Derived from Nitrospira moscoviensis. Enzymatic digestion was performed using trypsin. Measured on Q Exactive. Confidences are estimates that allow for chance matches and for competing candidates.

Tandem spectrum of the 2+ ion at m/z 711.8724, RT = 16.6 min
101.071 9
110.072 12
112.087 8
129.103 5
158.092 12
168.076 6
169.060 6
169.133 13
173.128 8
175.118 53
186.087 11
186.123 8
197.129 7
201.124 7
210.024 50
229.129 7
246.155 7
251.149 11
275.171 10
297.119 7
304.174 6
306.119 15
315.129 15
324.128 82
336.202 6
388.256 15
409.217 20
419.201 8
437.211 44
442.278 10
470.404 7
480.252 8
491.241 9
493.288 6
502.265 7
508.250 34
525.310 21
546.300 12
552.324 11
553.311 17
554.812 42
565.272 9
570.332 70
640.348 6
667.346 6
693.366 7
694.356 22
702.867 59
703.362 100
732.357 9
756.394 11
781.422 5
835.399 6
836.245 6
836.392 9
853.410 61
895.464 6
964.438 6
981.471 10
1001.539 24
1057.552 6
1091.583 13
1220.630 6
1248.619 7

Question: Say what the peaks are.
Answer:
* 703.362 = parent-NH3++
* 570.332 = y_5
* 853.410 = b_8
* 702.867 = parent-H2O++
* 175.118 = y_1
* 554.812 = y_10++
* 553.311 = y_5-NH3
* 315.129 = b_3
* 1091.583 = y_10-NH3
* 169.133 = internal-PV-CO
* 158.092 = a_2
* 546.300 = y_10-NH3++
* 186.087 = b_2
* 756.394 = y_7
* 442.278 = y_4
* 981.471 = b_9
* 836.392 = b_8-NH3
* 101.071 = a_1
* 491.241 = b_9++
* 112.087 = R-NH3 immonium
* 297.119 = b_3-H2O
* 1248.619 = b_12
* 246.155 = y_2
* 197.129 = internal-PV
* 229.129 = y_2-NH3
* 964.438 = b_9-NH3
* 667.346 = b_6
* 169.060 = b_2-NH3
* 895.464 = y_8-NH3
* 168.076 = b_2-H2O
* 835.399 = b_8-H2O
* 1220.630 = y_11-NH3

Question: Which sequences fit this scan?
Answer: QGEPVRADQPVAR
Confidence: near certain, 99%

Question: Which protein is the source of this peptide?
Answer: KOW domain-containing protein (NITMOv2_3301, A0A0K2GFR2), residues 33 to 45.

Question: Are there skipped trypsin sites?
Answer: Total missed: 1 (after R6).

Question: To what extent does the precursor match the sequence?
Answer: The computed m/z is 711.8760; the error is therefore -5.1 ppm.

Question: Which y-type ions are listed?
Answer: y1, y2, y4, y5, y7 and y10.